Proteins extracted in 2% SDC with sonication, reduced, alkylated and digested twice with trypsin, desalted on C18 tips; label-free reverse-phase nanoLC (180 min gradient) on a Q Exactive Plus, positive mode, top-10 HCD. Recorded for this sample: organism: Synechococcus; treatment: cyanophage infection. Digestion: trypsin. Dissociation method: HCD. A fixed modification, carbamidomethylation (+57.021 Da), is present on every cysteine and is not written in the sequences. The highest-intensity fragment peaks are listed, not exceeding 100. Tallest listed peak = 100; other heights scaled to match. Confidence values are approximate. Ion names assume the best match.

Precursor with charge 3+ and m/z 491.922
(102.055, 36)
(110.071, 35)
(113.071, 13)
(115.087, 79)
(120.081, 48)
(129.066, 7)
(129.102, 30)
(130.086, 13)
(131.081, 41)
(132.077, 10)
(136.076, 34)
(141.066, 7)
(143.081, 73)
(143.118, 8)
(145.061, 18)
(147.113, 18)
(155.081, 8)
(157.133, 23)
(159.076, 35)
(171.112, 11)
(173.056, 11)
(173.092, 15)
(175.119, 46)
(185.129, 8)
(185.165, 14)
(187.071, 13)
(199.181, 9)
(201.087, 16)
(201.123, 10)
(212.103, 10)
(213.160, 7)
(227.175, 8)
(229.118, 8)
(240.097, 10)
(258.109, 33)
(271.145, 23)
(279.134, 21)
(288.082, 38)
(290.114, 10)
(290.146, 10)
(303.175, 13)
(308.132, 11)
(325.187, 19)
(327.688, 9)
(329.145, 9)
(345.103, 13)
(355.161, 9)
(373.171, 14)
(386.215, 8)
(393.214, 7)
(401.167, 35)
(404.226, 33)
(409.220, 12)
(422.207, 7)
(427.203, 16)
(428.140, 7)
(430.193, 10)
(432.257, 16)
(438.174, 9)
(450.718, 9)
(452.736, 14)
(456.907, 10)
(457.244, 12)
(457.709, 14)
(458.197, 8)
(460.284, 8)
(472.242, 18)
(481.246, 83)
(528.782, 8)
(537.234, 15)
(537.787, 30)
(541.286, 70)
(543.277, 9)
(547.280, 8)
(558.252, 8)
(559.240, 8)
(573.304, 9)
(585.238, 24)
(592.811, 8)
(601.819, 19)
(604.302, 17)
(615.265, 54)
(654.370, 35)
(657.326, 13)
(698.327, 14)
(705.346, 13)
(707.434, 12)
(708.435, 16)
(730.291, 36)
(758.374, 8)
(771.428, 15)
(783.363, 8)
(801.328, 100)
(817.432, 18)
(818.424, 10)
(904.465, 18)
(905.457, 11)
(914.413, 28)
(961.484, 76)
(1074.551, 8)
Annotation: y(1) (175.119), y(3) (303.175), y(4) (404.226), y(5) (541.286), y(5)++ (271.145), y(6) (654.370), y(6)++ (327.688), y(7) (817.432), y(7)++ (409.220), y(8) (904.465), y(8)++ (452.736), y(9) (961.484), y(9)++ (481.246), y(10)++ (537.787), y(11)++ (573.304), y(12)++ (601.819), b(2) (143.081), b(4) (329.145), b(8) (657.326), y(4)-H2O (386.215), y(9)-H2O++ (472.242), y(10)-H2O++ (528.782), y(12)-H2O++ (592.811), a(2) (115.087), AEG-H2O internal (240.097), AEG internal (258.109), imm(E) (102.055), imm(H) (110.071), imm(Y) (136.076)
Possible sequences:
#1 AAEGAIGSYIHTGAR, near certain
Theoretical neutral mass: 1472.7372 Da
Cleavages seen: 12 of 14
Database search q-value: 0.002
Neutral mass: 1472.744 Da
Specificity: one end was not made by the enzyme